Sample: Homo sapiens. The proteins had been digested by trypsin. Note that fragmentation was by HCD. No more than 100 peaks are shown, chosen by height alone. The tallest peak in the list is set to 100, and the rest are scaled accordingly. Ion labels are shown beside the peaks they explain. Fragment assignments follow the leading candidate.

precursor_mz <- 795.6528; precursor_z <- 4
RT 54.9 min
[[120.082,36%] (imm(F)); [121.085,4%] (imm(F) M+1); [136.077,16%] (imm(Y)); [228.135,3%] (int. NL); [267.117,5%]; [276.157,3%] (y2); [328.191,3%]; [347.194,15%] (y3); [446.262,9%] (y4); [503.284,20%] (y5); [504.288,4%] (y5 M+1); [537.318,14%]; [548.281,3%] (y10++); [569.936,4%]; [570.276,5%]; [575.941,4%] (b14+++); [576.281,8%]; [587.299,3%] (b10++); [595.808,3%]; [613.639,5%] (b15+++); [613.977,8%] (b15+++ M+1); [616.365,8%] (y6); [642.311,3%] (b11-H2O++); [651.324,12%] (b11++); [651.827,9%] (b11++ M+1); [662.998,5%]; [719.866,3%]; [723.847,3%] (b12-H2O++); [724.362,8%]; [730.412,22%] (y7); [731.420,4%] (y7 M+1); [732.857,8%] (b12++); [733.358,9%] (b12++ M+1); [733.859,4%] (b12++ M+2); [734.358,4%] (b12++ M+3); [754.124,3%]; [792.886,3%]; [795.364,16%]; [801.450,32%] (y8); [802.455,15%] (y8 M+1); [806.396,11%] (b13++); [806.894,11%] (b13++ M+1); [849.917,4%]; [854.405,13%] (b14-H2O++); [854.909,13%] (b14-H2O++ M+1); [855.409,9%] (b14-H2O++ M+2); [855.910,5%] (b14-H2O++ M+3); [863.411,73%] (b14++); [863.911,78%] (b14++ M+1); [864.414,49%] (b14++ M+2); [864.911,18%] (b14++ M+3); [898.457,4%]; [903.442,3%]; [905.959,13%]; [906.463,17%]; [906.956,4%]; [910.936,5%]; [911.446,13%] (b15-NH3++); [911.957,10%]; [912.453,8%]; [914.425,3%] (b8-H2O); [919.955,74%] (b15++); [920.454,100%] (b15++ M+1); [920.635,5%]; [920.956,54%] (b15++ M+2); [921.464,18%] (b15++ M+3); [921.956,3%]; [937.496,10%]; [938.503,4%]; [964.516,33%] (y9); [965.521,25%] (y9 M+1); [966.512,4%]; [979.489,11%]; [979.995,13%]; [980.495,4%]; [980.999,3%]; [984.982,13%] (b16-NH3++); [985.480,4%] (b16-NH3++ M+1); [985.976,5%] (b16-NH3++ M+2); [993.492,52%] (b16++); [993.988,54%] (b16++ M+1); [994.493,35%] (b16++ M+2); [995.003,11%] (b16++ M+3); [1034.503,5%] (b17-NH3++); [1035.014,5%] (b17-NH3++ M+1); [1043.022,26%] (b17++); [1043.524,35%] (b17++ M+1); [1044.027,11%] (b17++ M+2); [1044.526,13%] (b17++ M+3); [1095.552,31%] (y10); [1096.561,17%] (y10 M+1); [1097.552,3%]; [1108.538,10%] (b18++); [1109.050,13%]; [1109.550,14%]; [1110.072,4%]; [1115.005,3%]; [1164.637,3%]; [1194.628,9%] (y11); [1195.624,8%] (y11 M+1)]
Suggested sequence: EVSEHGRHLQQYFNLFVMYANLGVAEK
Match confidence: confident
Alternative assignments: none in contention
Elemental formula: C144H215N39O41S
Precursor mass error: +5.1 ppm
Bonds covered: 16 of 26
Source protein: Ubiquitin carboxyl-terminal hydrolase 9X (USP9X, Q93008)
Protein's organism: Homo sapiens